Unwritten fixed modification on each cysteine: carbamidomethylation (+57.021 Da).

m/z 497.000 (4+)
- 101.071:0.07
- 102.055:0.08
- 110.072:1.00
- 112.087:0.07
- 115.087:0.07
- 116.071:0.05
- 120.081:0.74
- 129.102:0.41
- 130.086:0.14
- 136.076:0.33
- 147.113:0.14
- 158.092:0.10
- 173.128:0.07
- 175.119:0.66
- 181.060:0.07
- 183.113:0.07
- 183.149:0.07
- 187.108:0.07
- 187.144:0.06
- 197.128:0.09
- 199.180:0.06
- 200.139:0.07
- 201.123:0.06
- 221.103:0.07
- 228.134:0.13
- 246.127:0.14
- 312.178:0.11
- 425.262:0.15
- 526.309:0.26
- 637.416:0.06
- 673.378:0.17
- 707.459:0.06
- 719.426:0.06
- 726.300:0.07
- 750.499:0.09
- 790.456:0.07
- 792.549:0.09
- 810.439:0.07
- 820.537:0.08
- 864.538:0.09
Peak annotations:
mz,ion
175.119,y_1 +R
312.178,y_2 +H
425.262,y_3 +L
526.309,y_4 +T
673.378,y_5 +F
810.439,y_6 +H
726.300,b_6
158.092,y_1-NH3
101.071,Imm-Q
102.055,Imm-E
110.072,Imm-H
112.087,Imm-R-NH3
120.081,Imm-F
Match: [-17.0265]-QDVEDRLHAQHFTLHR
Probability: 90%
PTMs: cyclisation to pyroglutamate on the N-terminus; Molecular formula: C86H129N29O26; Species: Homo sapiens; Order not shown by the fragments: Q1-R6, L7-Q10

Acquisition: The specimen is from Homo sapiens. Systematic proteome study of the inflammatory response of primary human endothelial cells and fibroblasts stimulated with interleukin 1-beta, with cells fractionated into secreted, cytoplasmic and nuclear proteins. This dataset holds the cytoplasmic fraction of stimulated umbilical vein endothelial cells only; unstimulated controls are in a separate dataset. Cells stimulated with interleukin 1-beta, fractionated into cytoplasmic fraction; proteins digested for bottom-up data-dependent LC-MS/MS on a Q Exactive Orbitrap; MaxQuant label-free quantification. Sample details: strain: HUVEC (primary human umbilical vein endothelial cells); material: endothelial cells; treatment: interleukin 1-beta; extract: cytoplasmic fraction; method: Q Exactive, data-dependent acquisition, label-free. Enzyme: trypsin. Peptide fragmentation: HCD.